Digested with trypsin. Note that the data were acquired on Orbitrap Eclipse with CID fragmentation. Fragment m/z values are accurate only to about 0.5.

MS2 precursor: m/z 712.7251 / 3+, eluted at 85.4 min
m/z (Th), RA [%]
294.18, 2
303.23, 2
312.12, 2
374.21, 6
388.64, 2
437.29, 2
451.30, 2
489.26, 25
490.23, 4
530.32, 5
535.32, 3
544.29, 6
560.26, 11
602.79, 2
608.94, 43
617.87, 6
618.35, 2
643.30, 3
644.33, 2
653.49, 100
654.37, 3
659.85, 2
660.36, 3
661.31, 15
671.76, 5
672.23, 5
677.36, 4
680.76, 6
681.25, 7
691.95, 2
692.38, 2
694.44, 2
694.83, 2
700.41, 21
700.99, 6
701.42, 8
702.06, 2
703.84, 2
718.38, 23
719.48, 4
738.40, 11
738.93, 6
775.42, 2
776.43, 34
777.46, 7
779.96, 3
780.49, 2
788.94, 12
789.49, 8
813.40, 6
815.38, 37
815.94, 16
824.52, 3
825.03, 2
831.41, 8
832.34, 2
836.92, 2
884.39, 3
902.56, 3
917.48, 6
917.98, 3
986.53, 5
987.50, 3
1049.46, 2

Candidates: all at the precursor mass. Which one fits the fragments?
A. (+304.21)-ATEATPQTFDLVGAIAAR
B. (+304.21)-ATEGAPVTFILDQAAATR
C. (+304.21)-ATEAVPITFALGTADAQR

Option C.

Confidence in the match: 0.99
Assigned peaks:
* 374.21 = y3+
* 489.26 = y4+
* 490.23 = y4+ isotope
* 560.26 = y5+
* 608.94 = b9-H2O++
* 617.87 = b9++
* 643.30 = y6-H2O+
* 653.49 = b10++
* 661.31 = y6+
* 677.36 = b4+
* 680.76 = y13++
* 700.41 = y7-H2O+
* 718.38 = y7+
* 719.48 = y7+ isotope
* 738.40 = b12++
* 776.43 = b5+
* 777.46 = b5+ isotope
* 788.94 = b13++
* 813.40 = y8-H2O+
* 815.38 = b14-H2O++
* 824.52 = b14++
* 831.41 = y8+
* 832.34 = y8+ isotope
* 902.56 = y9+
* 917.48 = b16++
* 986.53 = b7+
* 987.50 = b7+ isotope